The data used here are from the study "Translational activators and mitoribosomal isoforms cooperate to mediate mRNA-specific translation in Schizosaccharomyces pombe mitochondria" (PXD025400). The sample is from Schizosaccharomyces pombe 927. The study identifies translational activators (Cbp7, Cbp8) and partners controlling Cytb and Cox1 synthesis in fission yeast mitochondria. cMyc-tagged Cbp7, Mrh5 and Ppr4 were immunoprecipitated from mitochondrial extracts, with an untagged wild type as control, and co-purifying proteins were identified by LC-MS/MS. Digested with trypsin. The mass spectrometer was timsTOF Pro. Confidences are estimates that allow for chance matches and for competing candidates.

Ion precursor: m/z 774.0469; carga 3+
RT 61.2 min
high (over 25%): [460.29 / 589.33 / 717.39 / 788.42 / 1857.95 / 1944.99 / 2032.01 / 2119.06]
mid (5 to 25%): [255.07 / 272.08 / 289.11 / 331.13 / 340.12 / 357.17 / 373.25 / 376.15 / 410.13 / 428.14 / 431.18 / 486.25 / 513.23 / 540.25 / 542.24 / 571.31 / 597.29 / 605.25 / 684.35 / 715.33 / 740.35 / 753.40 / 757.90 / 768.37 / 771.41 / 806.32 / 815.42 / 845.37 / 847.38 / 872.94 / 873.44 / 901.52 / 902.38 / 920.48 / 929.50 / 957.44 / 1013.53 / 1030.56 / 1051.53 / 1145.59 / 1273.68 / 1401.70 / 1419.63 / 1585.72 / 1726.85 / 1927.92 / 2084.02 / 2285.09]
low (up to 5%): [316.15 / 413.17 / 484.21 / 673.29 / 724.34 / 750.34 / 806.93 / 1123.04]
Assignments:
- y3 +VVR, 373.25
- y4 +S, 460.29
- y5 +E, 589.33
- y6 +Q, 717.39
- y7 +A, 788.42
- y8 +I, 901.52
- y9 +E, 1030.56
- y10 +D, 1145.59
- y11 +K, 1273.68
- y13(2+) +IQ, 757.90
- y14(2+) +D, 815.42
- y15(2+) +D, 872.94
- y16 +I, 1857.95
- y17 +S, 1944.99
- y18 +S, 2032.01
- y19 +S, 2119.06
- b3 +SNS, 289.11
- b4 +S, 376.15
- b8, 806.32
- b13, 1419.63
- y5-H2O, 571.31
- y7-NH3, 771.41
- y9-NH3, 1013.53
- y15-H2O, 1726.85
- y16-H2O(2+), 920.48
- y19-NH3(2+), 1051.53
- b3-NH3, 272.08
- b7-H2O, 673.29
- b9-NH3, 902.38
- b15-H2O, 1585.72
- p-NH3(3+), 768.37
- int. SID, 316.15
- int. KDEI, 486.25
ID: SNSSSIDDIQKDEIAQESVVR
Probability: 99%
Modifications: none | Molecular formula: C94H158N28O40 | Theoretical neutral mass: 2319.1190 Da | Bonds covered: 16 of 20 | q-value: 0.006 | From protein: 3-hydroxy-3-methylglutaryl-coenzyme A reductase (hmg1, Q10283) | Position in protein: 577-597 | Protein's organism: Schizosaccharomyces pombe | Cleavage: one end was not made by the enzyme